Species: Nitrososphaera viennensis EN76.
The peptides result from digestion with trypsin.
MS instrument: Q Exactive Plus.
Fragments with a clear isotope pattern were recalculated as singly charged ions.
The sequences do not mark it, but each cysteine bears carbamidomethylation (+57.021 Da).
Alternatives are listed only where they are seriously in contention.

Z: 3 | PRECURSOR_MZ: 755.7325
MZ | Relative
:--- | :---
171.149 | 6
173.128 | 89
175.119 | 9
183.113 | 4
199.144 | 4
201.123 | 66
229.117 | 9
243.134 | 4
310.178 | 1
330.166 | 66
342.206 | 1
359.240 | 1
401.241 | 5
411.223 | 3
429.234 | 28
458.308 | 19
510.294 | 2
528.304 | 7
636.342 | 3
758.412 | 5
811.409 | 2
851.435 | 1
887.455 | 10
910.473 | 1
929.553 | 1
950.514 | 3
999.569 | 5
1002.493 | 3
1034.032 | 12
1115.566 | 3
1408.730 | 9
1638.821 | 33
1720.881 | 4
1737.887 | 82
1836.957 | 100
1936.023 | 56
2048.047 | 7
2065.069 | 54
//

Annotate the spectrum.
175.119 y1, 359.240 y3, 458.308 y4, 758.412 y7, 887.455 y8, 1002.493 y9, 1115.566 y10, 636.342 y11^2+, 1408.730 y12, 1638.821 y14, 1737.887 y15, 1836.957 y16, 1936.023 y17, 2065.069 y18, 201.123 b2, 330.166 b3, 429.234 b4, 528.304 b5, 910.473 y16-NH3^2+, 2048.047 y18-NH3, 183.113 b2-H2O, 411.223 b4-H2O, 510.294 b5-H2O, 173.128 a2, 401.241 a4, 171.149 int(VV-CO), 199.144 int(VV), 229.117 int(EV), 243.134 int(LE)

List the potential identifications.
SLEVVVETHRLDEANDVLAR
Confidence: 0.99

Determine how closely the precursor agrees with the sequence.
Calc. m/z 755.7326, error -0.2 ppm.

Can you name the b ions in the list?
b2, b3, b4 and b5.